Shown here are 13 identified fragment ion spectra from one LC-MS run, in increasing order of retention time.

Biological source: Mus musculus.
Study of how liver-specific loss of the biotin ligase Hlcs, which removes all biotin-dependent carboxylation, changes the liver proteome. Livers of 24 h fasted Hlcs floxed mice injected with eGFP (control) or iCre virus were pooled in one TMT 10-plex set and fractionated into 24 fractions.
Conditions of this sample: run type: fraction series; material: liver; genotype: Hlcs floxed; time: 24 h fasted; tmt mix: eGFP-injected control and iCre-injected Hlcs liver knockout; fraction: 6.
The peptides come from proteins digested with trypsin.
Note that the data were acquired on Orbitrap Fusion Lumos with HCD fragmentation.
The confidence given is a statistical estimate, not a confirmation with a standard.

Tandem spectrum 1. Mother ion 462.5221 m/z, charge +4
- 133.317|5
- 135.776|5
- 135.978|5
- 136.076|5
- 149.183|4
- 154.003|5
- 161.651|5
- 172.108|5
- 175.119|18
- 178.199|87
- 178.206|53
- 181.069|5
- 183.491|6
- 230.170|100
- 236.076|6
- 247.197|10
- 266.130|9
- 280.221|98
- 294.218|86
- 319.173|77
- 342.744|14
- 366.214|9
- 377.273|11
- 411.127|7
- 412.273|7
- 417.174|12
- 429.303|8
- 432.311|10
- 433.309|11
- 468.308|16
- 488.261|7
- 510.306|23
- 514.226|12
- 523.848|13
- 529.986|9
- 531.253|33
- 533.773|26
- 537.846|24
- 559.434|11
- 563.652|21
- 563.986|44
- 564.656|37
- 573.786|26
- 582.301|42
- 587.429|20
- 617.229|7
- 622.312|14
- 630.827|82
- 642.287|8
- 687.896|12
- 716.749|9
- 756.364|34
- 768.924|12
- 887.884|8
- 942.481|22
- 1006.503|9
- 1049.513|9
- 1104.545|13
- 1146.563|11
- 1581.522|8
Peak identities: 175.12 y1 +R, 319.17 y3 +SG, 531.25 y5 +PD, 266.13 y5++, 756.36 y7 +PQ, 533.77 y10++ +PGR, 582.30 y11++ +P, 630.83 y12++ +P, 587.43 b1 +(tmt)-K(tmt), 294.22 b1++, 342.74 b2++ +P, 468.31 b5++ +PPG, 510.31 b10+++, 417.17 y4-NH3, 514.23 y5-NH3, 642.29 y6-NH3, 1049.51 y10-NH3, 1146.56 y11-NH3, 573.79 y11-NH3++, 622.31 y12-NH3++, 537.85 b6-NH3++, 559.43 a1, 230.17 whole tag
Peptide matches:
#1 (tmt)-K(tmt)PPPGRPQPDSGR (very high)
Mods: a TMT 6/10/11-plex tag on the N-terminus and a TMT 6/10/11-plex tag on K1 | Chemical formula: C75[13C]8H137N23[15N]2O22 | Intensity explained: 54% | Protein: Heterogeneous nuclear ribonucleoprotein A3 (Hnrnpa3, Q8BG05) | Measured neutral mass: 1846.059 Da

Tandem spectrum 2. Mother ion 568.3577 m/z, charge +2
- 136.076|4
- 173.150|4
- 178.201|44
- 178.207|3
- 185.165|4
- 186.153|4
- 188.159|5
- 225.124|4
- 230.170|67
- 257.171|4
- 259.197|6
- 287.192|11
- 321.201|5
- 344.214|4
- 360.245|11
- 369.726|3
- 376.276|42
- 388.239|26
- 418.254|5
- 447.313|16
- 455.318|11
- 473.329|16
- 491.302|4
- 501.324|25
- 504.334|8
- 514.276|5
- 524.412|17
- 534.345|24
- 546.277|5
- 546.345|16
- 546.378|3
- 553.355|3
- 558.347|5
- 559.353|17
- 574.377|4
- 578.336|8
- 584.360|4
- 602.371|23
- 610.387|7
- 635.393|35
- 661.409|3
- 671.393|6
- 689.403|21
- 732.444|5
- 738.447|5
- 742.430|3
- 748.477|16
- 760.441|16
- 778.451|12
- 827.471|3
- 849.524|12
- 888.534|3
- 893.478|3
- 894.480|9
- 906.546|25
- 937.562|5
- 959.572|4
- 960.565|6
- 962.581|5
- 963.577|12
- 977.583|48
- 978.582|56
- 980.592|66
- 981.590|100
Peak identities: 376.28 y1 +K(tmt), 447.31 y2 +A, 534.35 y3 +S, 635.39 y4 +T, 748.48 y5 +I, 849.52 y6 +T, 287.19 b1 +(tmt)-G, 388.24 b2 +T, 501.32 b3 +I, 602.37 b4 +T, 689.40 b5 +S, 760.44 b6 +A, 584.36 b4-H2O, 671.39 b5-H2O, 742.43 b6-H2O, 259.20 a1, 360.25 a2, 473.33 a3, 574.38 a4, 661.41 a5, 732.44 a6, 559.35 precursor-H2O++, 230.17 whole tag
Peptide matches:
#1 (tmt)-GTITSAK(tmt) (very high)
Mods: a TMT 6/10/11-plex tag on the N-terminus and a TMT 6/10/11-plex tag on K7 | Chemical formula: C44[13C]8H92N10[15N]2O15 | Intensity explained: 43% | Measured neutral mass: 1134.701 Da

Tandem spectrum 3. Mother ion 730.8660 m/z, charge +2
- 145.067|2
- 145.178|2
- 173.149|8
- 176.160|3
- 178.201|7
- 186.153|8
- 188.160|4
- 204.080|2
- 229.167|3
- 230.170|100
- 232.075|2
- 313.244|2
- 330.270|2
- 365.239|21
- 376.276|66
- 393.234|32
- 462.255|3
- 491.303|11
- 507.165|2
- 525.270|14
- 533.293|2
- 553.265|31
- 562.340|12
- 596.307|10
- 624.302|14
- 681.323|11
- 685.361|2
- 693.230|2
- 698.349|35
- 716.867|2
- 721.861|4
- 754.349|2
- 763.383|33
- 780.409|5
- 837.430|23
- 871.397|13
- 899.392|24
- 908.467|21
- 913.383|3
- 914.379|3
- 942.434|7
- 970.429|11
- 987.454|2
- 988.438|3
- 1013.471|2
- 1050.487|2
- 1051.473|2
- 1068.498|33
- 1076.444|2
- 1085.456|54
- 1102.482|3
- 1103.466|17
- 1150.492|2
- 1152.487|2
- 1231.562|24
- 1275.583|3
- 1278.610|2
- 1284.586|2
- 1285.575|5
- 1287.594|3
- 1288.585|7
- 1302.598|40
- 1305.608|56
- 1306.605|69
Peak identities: 376.28 y1 +K(tmt), 491.30 y2 +D, 562.34 y3 +A, 780.41 y4 +W(diox), 837.43 y5 +G, 908.47 y6 +A, 1068.50 y7 +C(cam), 393.23 b1 +(tmt)-Y, 553.27 b2 +C(cam), 624.30 b3 +A, 681.32 b4 +G, 899.39 b5 +W(diox), 970.43 b6 +A, 1085.46 b7 +D, 763.38 y4-NH3, 1050.49 y7-H2O, 1051.47 y7-NH3, 365.24 a1, 525.27 a2, 596.31 a3, 871.40 a5, 942.43 a6, 721.86 precursor-H2O++, 204.08 int. C(cam)A-CO, 232.08 int. C(cam)A, 507.17 int. C(cam)AGW(diox), 230.17 whole tag
Peptide matches:
#1 (tmt)-YC(cam)AGW(diox)ADK(tmt) (high)
Mods: a TMT 6/10/11-plex tag on the N-terminus, carbamidomethylation on C2, dioxidation on W5 and a TMT 6/10/11-plex tag on K8 | Chemical formula: C59[13C]8H99N13[15N]2O19S | Intensity explained: 62% | Protein: Aldehyde dehydrogenase 1A1 (Aldh1a1, P24549) | Measured neutral mass: 1459.717 Da

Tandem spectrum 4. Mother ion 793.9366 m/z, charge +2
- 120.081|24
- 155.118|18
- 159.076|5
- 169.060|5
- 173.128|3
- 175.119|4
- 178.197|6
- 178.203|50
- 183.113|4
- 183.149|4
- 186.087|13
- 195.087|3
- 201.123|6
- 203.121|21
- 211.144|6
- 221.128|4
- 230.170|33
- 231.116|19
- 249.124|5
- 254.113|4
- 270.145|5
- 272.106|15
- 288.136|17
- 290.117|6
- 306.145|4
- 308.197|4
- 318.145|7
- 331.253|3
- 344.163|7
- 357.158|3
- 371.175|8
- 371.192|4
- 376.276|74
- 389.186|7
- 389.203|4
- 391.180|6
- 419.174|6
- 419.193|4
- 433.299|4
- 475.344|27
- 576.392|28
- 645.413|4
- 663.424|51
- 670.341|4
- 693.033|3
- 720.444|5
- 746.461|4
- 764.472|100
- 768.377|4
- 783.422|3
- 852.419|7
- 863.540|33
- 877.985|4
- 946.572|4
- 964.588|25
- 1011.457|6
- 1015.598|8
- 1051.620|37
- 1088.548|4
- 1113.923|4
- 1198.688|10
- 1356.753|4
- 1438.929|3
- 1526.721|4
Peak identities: 376.28 y1 +K(tmt), 475.34 y2 +V, 576.39 y3 +T, 663.42 y4 +S, 764.47 y5 +T, 863.54 y6 +V, 964.59 y7 +T, 1051.62 y8 +S, 1198.69 y9 +F, 1356.75 y11 +GT, 231.12 b2 +VM, 288.14 b3 +G, 389.19 b4 +T, 645.41 y4-H2O, 746.46 y5-H2O, 946.57 y7-H2O, 371.18 b4-H2O, 203.12 a2, 159.08 int. GT, 173.13 int. TV-CO, 183.11 int. TV-H2O, 201.12 int. TV, 221.13 int. TF-CO, 249.12 int. TF, 272.11 int. MGT-H2O, 290.12 int. MGT, 306.15 int. GTF, 389.20 int. STVT, 120.08 imm F, 230.17 whole tag
Peptide matches:
#1 VMGTFSTVTSTVK(tmt) (very high)
Mods: a TMT 6/10/11-plex tag on K13 | Chemical formula: C67[13C]4H120N15[15N]O22S | Intensity explained: 72% | Protein: Signal recognition particle receptor subunit alpha (Srpra, Q9DBG7) | Measured neutral mass: 1585.859 Da

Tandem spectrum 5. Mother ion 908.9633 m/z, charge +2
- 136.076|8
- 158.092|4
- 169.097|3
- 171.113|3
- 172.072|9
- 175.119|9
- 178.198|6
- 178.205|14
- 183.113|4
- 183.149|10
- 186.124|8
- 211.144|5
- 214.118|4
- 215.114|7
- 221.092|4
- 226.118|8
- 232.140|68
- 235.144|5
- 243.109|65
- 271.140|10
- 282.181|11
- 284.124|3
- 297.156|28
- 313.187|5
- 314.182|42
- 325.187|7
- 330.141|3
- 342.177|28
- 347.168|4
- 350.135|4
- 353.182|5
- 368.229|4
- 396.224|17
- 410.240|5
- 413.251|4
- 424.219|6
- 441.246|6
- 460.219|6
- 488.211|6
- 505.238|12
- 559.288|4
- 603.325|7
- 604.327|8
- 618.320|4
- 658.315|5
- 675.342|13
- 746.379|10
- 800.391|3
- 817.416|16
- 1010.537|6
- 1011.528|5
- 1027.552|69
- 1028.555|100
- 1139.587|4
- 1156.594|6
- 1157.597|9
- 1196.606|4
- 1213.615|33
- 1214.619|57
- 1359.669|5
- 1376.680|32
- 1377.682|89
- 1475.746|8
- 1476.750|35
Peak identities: 175.12 y1 +R, 232.14 y2 +G, 347.17 y3 +D, 505.24 y5 +GT, 618.32 y6 +L, 675.34 y7 +G, 746.38 y8 +A, 817.42 y9 +A, 1027.55 y11 +PI, 1156.59 y12 +E, 1213.62 y13 +G, 1376.68 y14 +Y, 1475.75 y15 +V, 243.11 b3 +AGN, 342.18 b4 +V, 441.25 b5 +V, 158.09 y1-NH3, 330.14 y3-NH3, 488.21 y5-NH3, 658.32 y7-NH3, 800.39 y9-NH3, 424.22 b5-NH3, 215.11 a3, 314.18 a4, 413.25 a5, 171.11 int. GL, 172.07 int. GN, 183.15 int. PI-CO, 186.12 int. NV-CO, 211.14 int. PI, 214.12 int. NV, 221.09 int. YG, 271.14 int. GNV, 282.18 int. PIA, 284.12 int. GEP, 313.19 int. NVV, 350.14 int. YGE, 410.24 int. PIAAG, 136.08 imm Y
Peptide matches:
#1 AGNVVYGEPIAAGLGTDGR (very high)
Mods: none | Chemical formula: C78H125N23O27 | Intensity explained: 56% | Protein: Dihydropyrimidinase (Dpys, Q9EQF5) | Measured neutral mass: 1815.912 Da

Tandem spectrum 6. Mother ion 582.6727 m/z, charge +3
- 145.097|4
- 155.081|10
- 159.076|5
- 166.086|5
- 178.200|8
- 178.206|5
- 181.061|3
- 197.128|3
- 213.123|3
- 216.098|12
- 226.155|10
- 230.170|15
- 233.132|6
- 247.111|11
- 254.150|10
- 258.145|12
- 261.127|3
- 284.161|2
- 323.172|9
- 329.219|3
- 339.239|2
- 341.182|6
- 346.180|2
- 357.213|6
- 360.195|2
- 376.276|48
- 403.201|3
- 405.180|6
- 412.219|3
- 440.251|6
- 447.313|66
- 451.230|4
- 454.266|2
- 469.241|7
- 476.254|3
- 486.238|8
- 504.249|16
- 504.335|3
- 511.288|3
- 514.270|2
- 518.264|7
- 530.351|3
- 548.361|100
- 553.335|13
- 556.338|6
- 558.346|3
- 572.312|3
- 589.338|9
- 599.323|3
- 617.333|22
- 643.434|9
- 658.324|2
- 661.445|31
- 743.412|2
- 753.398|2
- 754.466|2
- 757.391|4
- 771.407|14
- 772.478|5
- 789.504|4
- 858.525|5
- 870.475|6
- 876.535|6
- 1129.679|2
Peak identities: 376.28 y1 +K(tmt), 447.31 y2 +A, 548.36 y3 +T, 661.45 y4 +L, 789.50 y5 +Q, 876.54 y6 +S, 1129.68 y9 +PGV, 159.08 b2 +TG, 258.15 b3 +V, 357.21 b4 +V, 504.25 b5 +M(ox), 617.33 b6 +I, 771.41 b8 +PG, 870.48 b9 +V, 530.35 y3-H2O, 643.43 y4-H2O, 772.48 y5-NH3, 858.53 y6-H2O, 556.34 y9-H2O++, 440.25 b5-CH4SO, 486.24 b5-H2O, 553.34 b6-CH4SO, 599.32 b6-H2O, 753.40 b8-H2O, 329.22 a4, 476.25 a5, 589.34 a6, 743.41 a8, 155.08 int. PG, 216.10 int. SQ, 233.13 int. M(ox)I-CO, 247.11 int. VM(ox), 254.15 int. PGV, 261.13 int. M(ox)I, 341.18 int. PGVS, 346.18 int. VVM(ox), 360.20 int. VM(ox)I, 403.20 int. GVVM(ox), 469.24 int. PGVSQ, 230.17 whole tag
Peptide matches:
#1 TGVVM(ox)IPGVSQLTAK(tmt) (very high)
Mods: oxidation on M5 and a TMT 6/10/11-plex tag on K15 | Chemical formula: C74[13C]4H137N18[15N]O23S | Intensity explained: 83% | Protein: Acyl-coenzyme A synthetase ACSM5, mitochondrial (Acsm5, Q8BGA8) | Measured neutral mass: 1744.996 Da

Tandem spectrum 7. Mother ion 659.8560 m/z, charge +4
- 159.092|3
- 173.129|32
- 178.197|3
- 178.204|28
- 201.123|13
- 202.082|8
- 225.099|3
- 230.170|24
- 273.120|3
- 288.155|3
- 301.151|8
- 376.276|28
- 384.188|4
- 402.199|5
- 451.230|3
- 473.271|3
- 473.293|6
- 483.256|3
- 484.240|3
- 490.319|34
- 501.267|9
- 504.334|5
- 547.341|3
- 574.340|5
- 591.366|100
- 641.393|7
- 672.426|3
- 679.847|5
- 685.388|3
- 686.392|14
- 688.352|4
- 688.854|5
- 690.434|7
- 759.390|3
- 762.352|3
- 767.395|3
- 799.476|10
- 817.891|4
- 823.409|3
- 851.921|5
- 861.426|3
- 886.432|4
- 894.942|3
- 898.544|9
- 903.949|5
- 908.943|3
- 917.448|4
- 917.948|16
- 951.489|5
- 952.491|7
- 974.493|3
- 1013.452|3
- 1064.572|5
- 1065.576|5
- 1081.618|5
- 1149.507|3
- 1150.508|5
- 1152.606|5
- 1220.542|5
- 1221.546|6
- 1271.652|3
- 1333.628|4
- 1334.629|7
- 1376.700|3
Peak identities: 376.28 y1 +K(tmt), 490.32 y2 +N, 591.37 y3 +T, 690.43 y4 +V, 201.12 b2 +SL, 288.16 b3 +S, 402.20 b4 +N, 501.27 b5 +V, 685.39 b7 +IA, 951.49 b9 +HE, 1064.57 b10 +I, 688.35 b13++ +SHS, 917.45 b17++, 473.29 y2-NH3, 574.34 y3-NH3, 672.43 y4-H2O, 384.19 b4-H2O, 483.26 b5-H2O, 484.24 b5-NH3, 823.41 b15-NH3++, 851.92 b16-NH3++, 908.94 b17-NH3++, 173.13 a2, 473.27 a5, 202.08 int. SN, 225.10 int. SH, 273.12 int. TGN, 301.15 int. SNV, 451.23 int. IAHE, 159.09 imm W, 230.17 whole tag, 688.85 b13++ 13C, 1065.58 b10 13C
Peptide matches:
#1 SLSNVIAHEISHSWTGNLVTNK(tmt) (very high)
Mods: a TMT 6/10/11-plex tag on K22 | Chemical formula: C113[13C]4H187N32[15N]O36 | Intensity explained: 66% | Protein: Leukotriene A-4 hydrolase (Lta4h, P24527) | Measured neutral mass: 2635.395 Da

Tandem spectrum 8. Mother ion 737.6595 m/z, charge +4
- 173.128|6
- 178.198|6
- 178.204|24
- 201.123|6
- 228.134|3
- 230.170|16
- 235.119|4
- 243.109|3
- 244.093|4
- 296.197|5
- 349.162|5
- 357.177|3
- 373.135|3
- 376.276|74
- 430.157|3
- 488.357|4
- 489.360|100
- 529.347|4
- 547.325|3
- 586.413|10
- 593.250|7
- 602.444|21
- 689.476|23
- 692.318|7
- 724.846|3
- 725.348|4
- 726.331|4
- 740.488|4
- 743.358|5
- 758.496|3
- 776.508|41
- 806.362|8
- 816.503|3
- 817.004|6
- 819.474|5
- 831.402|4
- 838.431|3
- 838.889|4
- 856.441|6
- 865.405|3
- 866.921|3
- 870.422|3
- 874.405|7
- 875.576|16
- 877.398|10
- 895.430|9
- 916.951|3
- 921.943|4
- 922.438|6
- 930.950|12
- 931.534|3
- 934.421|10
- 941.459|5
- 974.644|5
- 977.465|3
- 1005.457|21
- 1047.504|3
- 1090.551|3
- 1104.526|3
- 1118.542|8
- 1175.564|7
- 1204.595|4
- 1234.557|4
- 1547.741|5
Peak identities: 376.28 y1 +K(tmt), 489.36 y2 +I, 602.44 y3 +L, 689.48 y4 +S, 776.51 y5 +S, 875.58 y6 +V, 974.64 y7 +V, 201.12 b2 +LS, 743.36 b7, 856.44 b8 +I, 1090.55 b10 +PH, 1204.60 b11 +N, 724.85 b13++ +PM(ox), 1547.74 b14 +V, 831.40 b15++ +N, 866.92 b16++ +A, 895.43 b17++ +G, 930.95 b18++ +A, 758.50 y5-H2O, 296.20 b3-H2O, 725.35 b7-H2O, 726.33 b7-NH3, 838.43 b8-H2O, 921.94 b18-H2O++, 922.44 b18-NH3++, 173.13 a2, 228.13 int. LN, 235.12 int. PH, 243.11 int. NAG, 244.09 int. NE, 349.16 int. PHN, 357.18 int. LNE, 373.14 int. NEE, 430.16 int. NEEG, 593.25 int. PHNPM(ox), 692.32 int. PHNPM(ox)V, 230.17 whole tag
Peptide matches:
#1 LSLNEEGIPHNPM(ox)VNAGAIVVSSLIK(tmt) (high)
Mods: oxidation on M13 and a TMT 6/10/11-plex tag on K26 | Chemical formula: C127[13C]4H220N33[15N]O40S | Intensity explained: 71% | Protein: Glutaminase liver isoform, mitochondrial (Gls2, Q571F8) | Measured neutral mass: 2946.609 Da

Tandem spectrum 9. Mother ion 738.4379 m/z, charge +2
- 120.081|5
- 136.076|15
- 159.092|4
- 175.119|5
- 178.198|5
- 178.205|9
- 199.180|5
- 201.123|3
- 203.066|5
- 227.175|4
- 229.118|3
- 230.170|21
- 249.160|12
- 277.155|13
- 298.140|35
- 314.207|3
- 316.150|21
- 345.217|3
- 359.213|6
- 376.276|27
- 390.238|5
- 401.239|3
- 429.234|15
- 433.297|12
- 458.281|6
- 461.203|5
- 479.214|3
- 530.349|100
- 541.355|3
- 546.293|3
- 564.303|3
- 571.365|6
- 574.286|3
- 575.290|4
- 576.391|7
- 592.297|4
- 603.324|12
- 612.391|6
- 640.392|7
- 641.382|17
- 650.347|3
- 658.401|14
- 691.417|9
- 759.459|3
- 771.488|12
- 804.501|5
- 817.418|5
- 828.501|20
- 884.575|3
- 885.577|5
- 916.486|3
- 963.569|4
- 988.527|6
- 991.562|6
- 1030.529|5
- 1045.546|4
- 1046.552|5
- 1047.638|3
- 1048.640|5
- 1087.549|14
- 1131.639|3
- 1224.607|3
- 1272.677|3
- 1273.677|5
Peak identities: 376.28 y1 +K(tmt), 433.30 y2 +G, 530.35 y3 +P, 771.49 y5 +LQ, 884.58 y6 +L, 1047.64 y7 +Y, 203.07 b2 +DS, 316.15 b3 +L, 429.23 b4 +I, 592.30 b5 +Y, 641.38 y4-NH3, 298.14 b3-H2O, 574.29 b5-H2O, 401.24 a4, 564.30 a5, 199.18 int. LI-CO, 201.12 int. SL, 227.18 int. LI, 249.16 int. IY-CO, 277.16 int. IY, 314.21 int. SLI, 390.24 int. LIY, 136.08 imm Y, 230.17 whole tag
Peptide matches:
#1 DSLIYLLQPGK(tmt) (very high)
Mods: a TMT 6/10/11-plex tag on K11 | Chemical formula: C66[13C]4H115N14[15N]O19 | Intensity explained: 60% | Protein: Thiamine pyrophosphokinase 1 (Tpk1, Q9R0M5) | Measured neutral mass: 1474.861 Da

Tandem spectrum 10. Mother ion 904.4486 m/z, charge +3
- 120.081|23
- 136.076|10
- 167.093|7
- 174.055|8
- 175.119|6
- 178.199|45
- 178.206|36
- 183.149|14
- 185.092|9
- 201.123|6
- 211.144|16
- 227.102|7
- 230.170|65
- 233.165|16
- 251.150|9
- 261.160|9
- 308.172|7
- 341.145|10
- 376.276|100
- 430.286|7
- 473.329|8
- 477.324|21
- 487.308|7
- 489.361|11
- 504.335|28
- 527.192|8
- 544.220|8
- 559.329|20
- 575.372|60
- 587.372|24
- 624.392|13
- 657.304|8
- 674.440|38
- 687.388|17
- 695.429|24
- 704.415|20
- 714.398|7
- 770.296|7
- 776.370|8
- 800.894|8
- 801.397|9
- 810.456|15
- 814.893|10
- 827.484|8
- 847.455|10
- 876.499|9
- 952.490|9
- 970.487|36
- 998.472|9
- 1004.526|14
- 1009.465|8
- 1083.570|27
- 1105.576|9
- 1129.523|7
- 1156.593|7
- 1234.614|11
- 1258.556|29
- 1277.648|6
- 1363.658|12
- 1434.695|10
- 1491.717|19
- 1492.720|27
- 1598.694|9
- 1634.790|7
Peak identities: 376.28 y1 +K(tmt), 477.32 y2 +T, 624.39 y3 +F, 695.43 y4 +A, 810.46 y5 +D, 970.49 y6 +C(cam), 1083.57 y7 +L, 1277.65 y9 +GH, 430.29 b2 +(tmt)-SL, 559.33 b3 +E, 687.39 b4 +Q, 1004.53 b6 +W(diox)V, 1105.58 b7 +T, 1234.61 b8 +E, 1363.66 b9 +E, 1434.70 b10 +A, 1491.72 b11 +G, 814.89 b12++ +H, 308.17 int. GHL, 120.08 imm F, 230.17 whole tag, 1492.72 b11 13C
Peptide matches:
#1 (tmt)-SLEQW(diox)VTEEAGHLC(cam)DAFTK(tmt) (high)
Mods: a TMT 6/10/11-plex tag on the N-terminus, dioxidation on W5, carbamidomethylation on C14 and a TMT 6/10/11-plex tag on K19 | Chemical formula: C113[13C]8H185N27[15N]2O39S | Intensity explained: 46% | Protein: Cytochrome P450 2D26 (Cyp2d26, Q8CIM7) | Measured neutral mass: 2710.324 Da

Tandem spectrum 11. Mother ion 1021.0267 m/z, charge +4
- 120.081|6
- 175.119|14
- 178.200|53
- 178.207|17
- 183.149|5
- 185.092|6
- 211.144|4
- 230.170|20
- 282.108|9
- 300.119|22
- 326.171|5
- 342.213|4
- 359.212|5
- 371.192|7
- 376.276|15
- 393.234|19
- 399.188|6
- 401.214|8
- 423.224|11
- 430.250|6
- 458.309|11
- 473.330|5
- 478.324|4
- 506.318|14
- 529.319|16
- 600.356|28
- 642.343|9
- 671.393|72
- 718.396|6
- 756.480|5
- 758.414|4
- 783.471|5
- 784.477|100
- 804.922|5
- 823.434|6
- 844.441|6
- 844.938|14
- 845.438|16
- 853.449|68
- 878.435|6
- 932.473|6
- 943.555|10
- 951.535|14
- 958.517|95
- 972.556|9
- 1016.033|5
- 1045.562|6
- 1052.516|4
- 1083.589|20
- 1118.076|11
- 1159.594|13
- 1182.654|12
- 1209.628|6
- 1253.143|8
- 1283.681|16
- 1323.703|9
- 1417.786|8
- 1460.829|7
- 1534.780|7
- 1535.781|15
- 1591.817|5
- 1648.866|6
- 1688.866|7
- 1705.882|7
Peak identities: 175.12 y1 +R, 401.21 y3 +PE, 642.34 y10++, 804.92 y13++ +PLD, 1705.88 y14 +P, 853.45 y14++, 958.52 y16++ +PL, 1016.03 y17++ +D, 1118.08 y19++ +GF, 359.21 b1 +(tmt)-E, 430.25 b2 +A, 529.32 b3 +V, 600.36 b4 +A, 671.39 b5 +A, 784.48 b6 +L, 1083.59 b9 +PSD, 1182.65 b10 +V, 1052.52 y8-NH3, 1591.82 y13-NH3, 1688.87 y14-NH3, 844.44 y14-H2O++, 844.94 y14-NH3++, 756.48 a6, 183.15 int. LP-CO, 185.09 int. PS, 211.14 int. LP, 282.11 int. PSD-H2O, 300.12 int. PSD, 326.17 int. DPL, 399.19 int. PSDV, 423.22 int. DPLP, 120.08 imm F, 230.17 whole tag, 845.44 y14-NH3++ 13C
Peptide matches:
#1 (tmt)-EAVAALPSDVTTQSVM(ox)GFDPLPPLDTIYSYVRPER picked at isotope +1 (very high)
Mods: a TMT 6/10/11-plex tag on the N-terminus and oxidation on M16 | Chemical formula: C180[13C]4H288N43[15N]O58S | Intensity explained: 67% | Protein: Ribosome quality control complex subunit TCF25 (Tcf25, Q8R3L2) | Measured neutral mass: 4080.078 Da (M+1 peak)

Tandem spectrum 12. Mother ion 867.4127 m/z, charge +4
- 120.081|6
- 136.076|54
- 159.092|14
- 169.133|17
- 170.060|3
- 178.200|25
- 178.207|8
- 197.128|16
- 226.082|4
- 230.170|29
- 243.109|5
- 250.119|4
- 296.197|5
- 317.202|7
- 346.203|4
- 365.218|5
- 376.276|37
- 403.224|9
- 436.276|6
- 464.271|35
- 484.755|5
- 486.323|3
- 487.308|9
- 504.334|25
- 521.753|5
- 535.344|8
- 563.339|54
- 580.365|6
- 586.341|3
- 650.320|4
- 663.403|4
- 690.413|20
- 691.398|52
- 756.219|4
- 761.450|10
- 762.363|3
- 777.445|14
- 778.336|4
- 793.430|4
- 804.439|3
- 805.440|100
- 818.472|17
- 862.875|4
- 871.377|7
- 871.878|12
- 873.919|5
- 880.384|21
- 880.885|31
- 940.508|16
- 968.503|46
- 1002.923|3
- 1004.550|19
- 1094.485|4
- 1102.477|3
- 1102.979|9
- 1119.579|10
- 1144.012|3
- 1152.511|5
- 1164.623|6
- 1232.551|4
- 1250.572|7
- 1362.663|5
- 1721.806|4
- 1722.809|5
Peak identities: 376.28 y1 +K(tmt), 504.33 y2 +Q, 690.41 y3 +W, 761.45 y4 +A, 818.47 y5 +G, 1004.55 y6 +W, 1119.58 y7 +D, 1362.66 y9 +QD, 880.38 y12++ +PFD(ca), 1102.48 y16++, 317.20 b1 +(tmt)-S, 464.27 b2 +F, 563.34 b3 +V, 691.40 b4 +Q, 805.44 b5 +N, 968.50 b6 +Y, 1164.62 b8 +PV, 486.32 y2-H2O, 487.31 y2-NH3, 871.38 y12-H2O++, 436.28 a2, 535.34 a3, 663.40 a4, 777.45 a5, 940.51 a6, 169.13 int. PV-CO, 197.13 int. PV, 243.11 int. QN, 296.20 int. PVV, 756.22 int. PFD(ca)QDD, 120.08 imm F, 136.08 imm Y, 159.09 imm W, 230.17 whole tag, 871.88 y12-H2O++ 13C, 880.89 y12++ 13C
Peptide matches:
#1 (tmt)-SFVQNYPVVSIEDPFDQDDWGAWQK(tmt) plus a calcium ion in place of two protons (+37.947 Da), site not determined (high)
Protein: Alpha-enolase (Eno1, P17182) | Measured neutral mass: 3465.622 Da

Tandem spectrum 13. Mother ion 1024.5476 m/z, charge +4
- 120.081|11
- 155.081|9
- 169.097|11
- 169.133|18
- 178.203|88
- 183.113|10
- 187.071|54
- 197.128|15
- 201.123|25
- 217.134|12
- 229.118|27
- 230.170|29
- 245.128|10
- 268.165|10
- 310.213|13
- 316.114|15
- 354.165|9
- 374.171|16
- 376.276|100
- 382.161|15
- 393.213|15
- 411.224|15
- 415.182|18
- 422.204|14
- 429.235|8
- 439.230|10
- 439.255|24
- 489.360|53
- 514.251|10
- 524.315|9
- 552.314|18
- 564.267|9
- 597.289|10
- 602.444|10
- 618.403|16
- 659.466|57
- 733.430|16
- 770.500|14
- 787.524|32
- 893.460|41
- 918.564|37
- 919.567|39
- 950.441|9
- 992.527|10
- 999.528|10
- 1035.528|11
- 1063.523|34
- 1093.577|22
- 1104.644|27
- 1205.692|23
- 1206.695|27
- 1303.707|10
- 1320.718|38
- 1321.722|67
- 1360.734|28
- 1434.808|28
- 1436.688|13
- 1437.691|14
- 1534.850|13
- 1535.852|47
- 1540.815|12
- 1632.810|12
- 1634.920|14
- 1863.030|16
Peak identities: 376.28 y1 +K(tmt), 489.36 y2 +L, 618.40 y3 +E, 733.43 y4 +D, 893.46 y5 +C(cam), 992.53 y6 +V, 1093.58 y7 +T, 1360.73 y10 +PAV, 950.44 b8, 1063.52 b9 +L, 1436.69 b12 +PFE, 1632.81 b14 +PV, 999.53 b9-CH4SO, 1035.53 a9, 268.17 int. IPG, 310.21 int. VLP, 374.17 int. PFE, 439.23 int. PGIGN, 439.26 int. PVLE, 552.31 int. PGIGNL, 120.08 imm F, 230.17 whole tag, 1437.69 b12 13C
Peptide matches:
#1 FGIRDDM(ox)VLPFEPVPVLEIPGIGNLPAVTVC(cam)DELK(tmt) (high)
Mods: oxidation on M7, carbamidomethylation on C31 and a TMT 6/10/11-plex tag on K35 | Chemical formula: C184[13C]4H301N42[15N]O54S2 | Intensity explained: 36% | Protein: Leucine--tRNA ligase, cytoplasmic (Lars1, Q8BMJ2) | Measured neutral mass: 4094.161 Da